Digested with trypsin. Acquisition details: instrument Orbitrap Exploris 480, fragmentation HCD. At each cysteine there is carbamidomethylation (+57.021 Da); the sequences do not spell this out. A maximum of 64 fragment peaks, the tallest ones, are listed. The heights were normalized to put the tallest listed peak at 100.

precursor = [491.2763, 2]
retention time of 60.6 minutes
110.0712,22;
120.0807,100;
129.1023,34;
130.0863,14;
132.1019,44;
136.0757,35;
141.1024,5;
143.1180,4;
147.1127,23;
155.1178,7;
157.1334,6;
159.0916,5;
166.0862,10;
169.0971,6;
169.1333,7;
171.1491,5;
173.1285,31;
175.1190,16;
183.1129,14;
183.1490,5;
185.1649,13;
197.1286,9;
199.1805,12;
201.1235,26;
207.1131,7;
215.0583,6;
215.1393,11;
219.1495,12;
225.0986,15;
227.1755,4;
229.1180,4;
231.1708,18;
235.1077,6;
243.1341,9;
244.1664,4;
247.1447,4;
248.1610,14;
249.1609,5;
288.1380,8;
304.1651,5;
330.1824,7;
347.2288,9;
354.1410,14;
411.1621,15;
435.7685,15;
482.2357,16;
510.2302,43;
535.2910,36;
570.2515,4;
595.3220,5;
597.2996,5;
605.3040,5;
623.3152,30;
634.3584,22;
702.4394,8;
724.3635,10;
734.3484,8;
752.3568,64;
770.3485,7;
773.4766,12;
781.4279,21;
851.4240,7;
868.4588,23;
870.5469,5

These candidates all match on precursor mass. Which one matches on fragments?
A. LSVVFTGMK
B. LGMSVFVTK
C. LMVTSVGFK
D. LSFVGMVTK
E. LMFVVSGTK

LSFVGMVTK (D). b and y ion matches: 4 for A, 4 for B, 2 for C, 8 for D and 3 for E.

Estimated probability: 99%
Peak annotations:
* 147.1127 = y1+
* 248.1610 = y2+
* 347.2288 = y3+
* 535.2910 = y5+
* 634.3584 = y6+
* 781.4279 = y7+
* 868.4588 = y8+
* 201.1235 = b2+
* 129.1023 = y1-H2O+
* 130.0863 = y1-NH3+
* 183.1129 = b2-H2O+
* 330.1824 = b3-H2O+
* 173.1285 = a2+
* 288.1380 = internal-VGM
* 304.1651 = internal-FVG
* 120.0807 = immonium F